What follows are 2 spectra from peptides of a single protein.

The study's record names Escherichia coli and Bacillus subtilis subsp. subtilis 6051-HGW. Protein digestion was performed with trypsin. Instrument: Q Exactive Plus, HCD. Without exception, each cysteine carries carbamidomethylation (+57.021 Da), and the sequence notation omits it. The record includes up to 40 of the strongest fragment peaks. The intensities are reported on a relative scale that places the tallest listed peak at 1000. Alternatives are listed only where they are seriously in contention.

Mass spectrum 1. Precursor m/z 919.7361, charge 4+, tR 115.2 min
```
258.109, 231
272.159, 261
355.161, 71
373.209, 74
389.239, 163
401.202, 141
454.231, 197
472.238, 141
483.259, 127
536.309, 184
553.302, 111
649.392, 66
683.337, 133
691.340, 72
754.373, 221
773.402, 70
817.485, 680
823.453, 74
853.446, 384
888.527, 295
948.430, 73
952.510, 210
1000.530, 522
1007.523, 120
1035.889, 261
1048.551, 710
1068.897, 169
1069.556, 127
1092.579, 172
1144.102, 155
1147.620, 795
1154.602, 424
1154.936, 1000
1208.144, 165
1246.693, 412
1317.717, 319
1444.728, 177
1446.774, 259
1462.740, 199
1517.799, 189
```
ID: TLGEAVSFVEEVKSSIPAADKAEAVVCAPALFLEK 99%
Annotated peaks:
```
258.109, 231 internal-GEA
272.159, 261 b3
355.161, 71 internal-PAAD
373.209, 74 a4
389.239, 163 y3
401.202, 141 b4
454.231, 197 b5-H2O
472.238, 141 b5
483.259, 127 internal-PAADK
536.309, 184 y4
553.302, 111 b6-H2O
649.392, 66 y5
683.337, 133 none
691.340, 72 none
754.373, 221 none
773.402, 70 b15-H2O^2
817.485, 680 y7
823.453, 74 y15^2
853.446, 384 none
888.527, 295 y8
948.430, 73 none
952.510, 210 none
1000.530, 522 y19^2
1007.523, 120 none
1035.889, 261 y29^3
1048.551, 710 y9
1068.897, 169 y30^3
1069.556, 127 none
1092.579, 172 y31^3
1144.102, 155 y22^2
1147.620, 795 y10
1154.602, 424 y33^3
1154.936, 1000 y33^3 13C
1208.144, 165 y23^2
1246.693, 412 y11
1317.717, 319 y12
1444.728, 177 none
1446.774, 259 y13
1462.740, 199 none
1517.799, 189 y14
```

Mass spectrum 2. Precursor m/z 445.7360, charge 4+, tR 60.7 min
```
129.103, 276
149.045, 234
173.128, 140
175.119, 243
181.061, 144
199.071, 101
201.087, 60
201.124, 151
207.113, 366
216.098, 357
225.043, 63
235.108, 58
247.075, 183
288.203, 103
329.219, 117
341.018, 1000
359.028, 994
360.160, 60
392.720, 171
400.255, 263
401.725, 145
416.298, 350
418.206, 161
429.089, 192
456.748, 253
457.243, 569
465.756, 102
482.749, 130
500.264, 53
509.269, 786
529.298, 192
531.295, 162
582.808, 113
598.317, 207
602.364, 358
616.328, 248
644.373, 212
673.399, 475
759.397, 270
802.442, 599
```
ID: KTVAESFSQEAADKLR 99%
Annotated peaks:
```
129.103, 276 none
149.045, 234 none
173.128, 140 internal-TV-CO
175.119, 243 y1
181.061, 144 none
199.071, 101 none
201.087, 60 internal-AE
201.124, 151 internal-TV
207.113, 366 internal-SF-CO
216.098, 357 internal-SQ
225.043, 63 none
235.108, 58 internal-SF
247.075, 183 none
288.203, 103 y2
329.219, 117 b3
341.018, 1000 none
359.028, 994 none
360.160, 60 none
392.720, 171 y7-H2O^2
400.255, 263 b4
401.725, 145 y7^2
416.298, 350 y3
418.206, 161 none
429.089, 192 none
456.748, 253 y8-H2O^2
457.243, 569 y8-NH3^2
465.756, 102 y8^2
482.749, 130 none
500.264, 53 y9-H2O^2
509.269, 786 y9^2
529.298, 192 b5
531.295, 162 none
582.808, 113 y10^2
598.317, 207 b6-H2O
602.364, 358 y5
616.328, 248 b6
644.373, 212 none
673.399, 475 y6
759.397, 270 none
802.442, 599 y7
```

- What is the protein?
  Triosephosphate isomerase (tpiA, P27876, Bacillus subtilis).

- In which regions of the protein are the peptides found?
  TLGEAVSFVEEVKSSIPAADKAEAVVCAPALFLEK (15-49), KTVAESFSQEAADKLR (192-207).

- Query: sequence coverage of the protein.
  Of the 253 residues in the protein, the peptides cover 51, or 20%.